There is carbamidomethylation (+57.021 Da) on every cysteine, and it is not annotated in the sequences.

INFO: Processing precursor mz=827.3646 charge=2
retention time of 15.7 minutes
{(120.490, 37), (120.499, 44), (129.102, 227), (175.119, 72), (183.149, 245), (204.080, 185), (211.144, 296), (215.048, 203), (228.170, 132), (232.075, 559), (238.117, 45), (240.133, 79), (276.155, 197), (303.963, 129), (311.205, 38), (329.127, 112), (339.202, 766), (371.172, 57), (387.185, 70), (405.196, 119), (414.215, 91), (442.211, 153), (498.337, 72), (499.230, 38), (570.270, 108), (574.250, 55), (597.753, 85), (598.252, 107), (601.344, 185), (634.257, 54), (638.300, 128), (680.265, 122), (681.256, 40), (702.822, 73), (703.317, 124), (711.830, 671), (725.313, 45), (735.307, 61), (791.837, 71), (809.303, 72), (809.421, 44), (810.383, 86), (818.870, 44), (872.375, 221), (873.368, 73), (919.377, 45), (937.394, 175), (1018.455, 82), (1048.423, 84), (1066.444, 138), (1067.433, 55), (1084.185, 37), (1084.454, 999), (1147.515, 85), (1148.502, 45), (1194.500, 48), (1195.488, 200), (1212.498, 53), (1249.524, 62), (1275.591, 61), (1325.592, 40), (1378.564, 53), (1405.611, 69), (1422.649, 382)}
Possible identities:
1. ACPLQPDHTNDEKE (0.99)
PTMs: only the fixed ones
Elemental formula: C67H104N20O27S
Precursor mass error: +2.8 ppm
Intensity explained: 72%
Backbone bonds with an ion: 9 of 13
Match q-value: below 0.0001
Source protein: PCNA-associated factor (PCLAF, Q15004)
Position in protein: 98-111
Measured neutral mass: 1652.715 Da
Peaks accounted for:
{(120.490, 37) = unassigned, (120.499, 44) = unassigned, (129.102, 227) = unassigned, (175.119, 72) = unassigned, (183.149, 245) = internal-PL-CO, (204.080, 185) = a2+, (211.144, 296) = internal-PL, (215.048, 203) = unassigned, (228.170, 132) = unassigned, (232.075, 559) = b2+, (238.117, 45) = unassigned, (240.133, 79) = unassigned, (276.155, 197) = y2+, (303.963, 129) = unassigned, (311.205, 38) = unassigned, (329.127, 112) = b3+, (339.202, 766) = internal-PLQ, (371.172, 57) = internal-CPL, (387.185, 70) = y3-H2O+, (405.196, 119) = y3+, (414.215, 91) = a4+, (442.211, 153) = b4+, (498.337, 72) = unassigned, (499.230, 38) = internal-CPLQ, (570.270, 108) = b5+, (574.250, 55) = unassigned, (597.753, 85) = y10-H2O++, (598.252, 107) = y10-NH3++, (601.344, 185) = unassigned, (634.257, 54) = unassigned, (638.300, 128) = unassigned, (680.265, 122) = internal-PDHTND, (681.256, 40) = unassigned, (702.822, 73) = y12-H2O++, (703.317, 124) = y12-NH3++, (711.830, 671) = y12++, (725.313, 45) = unassigned, (735.307, 61) = y6+, (791.837, 71) = y13++, (809.303, 72) = unassigned, (809.421, 44) = unassigned, (810.383, 86) = unassigned, (818.870, 44) = unassigned, (872.375, 221) = y7+, (873.368, 73) = unassigned, (919.377, 45) = unassigned, (937.394, 175) = unassigned, (1018.455, 82) = unassigned, (1048.423, 84) = unassigned, (1066.444, 138) = y9-H2O+, (1067.433, 55) = y9-NH3+, (1084.185, 37) = unassigned, (1084.454, 999) = y9+, (1147.515, 85) = unassigned, (1148.502, 45) = unassigned, (1194.500, 48) = y10-H2O+, (1195.488, 200) = y10-NH3+, (1212.498, 53) = y10+, (1249.524, 62) = b11+, (1275.591, 61) = unassigned, (1325.592, 40) = y11+, (1378.564, 53) = b12+, (1405.611, 69) = y12-NH3+, (1422.649, 382) = y12+}

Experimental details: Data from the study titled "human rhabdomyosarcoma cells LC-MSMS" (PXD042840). Taxonomy: Homo sapiens. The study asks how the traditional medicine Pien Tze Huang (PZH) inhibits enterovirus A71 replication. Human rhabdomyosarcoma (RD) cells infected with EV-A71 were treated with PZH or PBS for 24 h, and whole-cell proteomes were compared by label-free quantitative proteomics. The protease here was trypsin. The spectra come from Q Exactive HF, and fragmentation was by HCD.